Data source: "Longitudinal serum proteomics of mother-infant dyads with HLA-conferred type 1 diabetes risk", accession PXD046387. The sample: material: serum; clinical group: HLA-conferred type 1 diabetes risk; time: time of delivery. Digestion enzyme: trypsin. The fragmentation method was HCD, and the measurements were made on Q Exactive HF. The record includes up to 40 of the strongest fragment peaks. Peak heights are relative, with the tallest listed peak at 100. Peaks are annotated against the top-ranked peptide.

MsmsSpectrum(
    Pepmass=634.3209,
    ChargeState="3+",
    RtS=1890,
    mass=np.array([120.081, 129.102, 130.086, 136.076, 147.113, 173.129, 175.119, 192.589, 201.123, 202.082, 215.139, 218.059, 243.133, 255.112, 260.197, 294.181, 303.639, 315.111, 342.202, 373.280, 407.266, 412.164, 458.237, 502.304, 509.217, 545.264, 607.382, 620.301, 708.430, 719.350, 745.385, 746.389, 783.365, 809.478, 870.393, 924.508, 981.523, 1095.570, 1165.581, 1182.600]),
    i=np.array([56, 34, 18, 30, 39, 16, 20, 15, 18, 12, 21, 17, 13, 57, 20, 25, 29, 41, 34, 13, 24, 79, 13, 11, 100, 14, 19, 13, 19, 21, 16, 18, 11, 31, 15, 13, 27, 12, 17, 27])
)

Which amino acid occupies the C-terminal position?
Lysine (K).

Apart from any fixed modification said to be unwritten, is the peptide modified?
Yes: carbamidomethylation on C1.

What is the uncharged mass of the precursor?
1899.941 Da [(m/z − 1.00728) × 3].

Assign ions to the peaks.
Imm-F at 120.081 | y1-H2O at 129.102 | y1-NH3 at 130.086 | y1 at 147.113 | internal IS-CO at 173.129 | internal IS at 201.123 | internal SN at 202.082 | b2 at 218.059 | y2 at 260.197 | b3 at 315.111 | y3 at 373.280 | b4 at 412.164 | internal PPPPI at 502.304 | b5 at 509.217 | y5 at 607.382 | y6 at 708.430 | b7 at 719.350 | y7 at 809.478 | y8 at 924.508 | y9 at 981.523 | y10 at 1095.570 | y11-NH3 at 1165.581 | y11 at 1182.600

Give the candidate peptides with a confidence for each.
C(cam)GPPPPISNGDTTSFLLK
Confidence: 99%
Could also be: -

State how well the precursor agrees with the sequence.
m/z (calc) = 634.3206; error = +0.4 ppm.